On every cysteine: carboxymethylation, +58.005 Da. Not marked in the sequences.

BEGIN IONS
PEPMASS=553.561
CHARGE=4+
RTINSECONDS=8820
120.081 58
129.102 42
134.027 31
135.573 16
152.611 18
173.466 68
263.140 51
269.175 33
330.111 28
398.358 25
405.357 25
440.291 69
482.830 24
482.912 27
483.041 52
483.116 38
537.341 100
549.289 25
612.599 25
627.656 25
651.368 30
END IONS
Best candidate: GLKTVFDEAIRAVLCPPPVK
P(correct): 60%
Observed mass: 2210.215 Da
Fragment assignments:
| m/z | ion |
|---|---|
| 440.29 | y4 |
| 537.34 | y5 |
| 269.18 | y5++ |
| 651.37 | b12++ |
| 129.10 | y1-H2O |
| 120.08 | imm. F |

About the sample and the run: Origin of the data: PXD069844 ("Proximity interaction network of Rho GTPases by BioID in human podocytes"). The biological material was derived from Homo sapiens. BioID proximity labelling in immortalized human podocytes with BirA-tagged RhoA, Rac1 and Cdc42 baits. Baits cover wild-type, nucleotide-free and constitutively active forms to map interactors of each nucleotide state. The sample: material: immortalized podocytes, streptavidin pulldown; treatment: BioID bait Rac1; genotype: nucleotide-free mutant. Proteins were proteolysed with trypsin. Spectra from Orbitrap Fusion.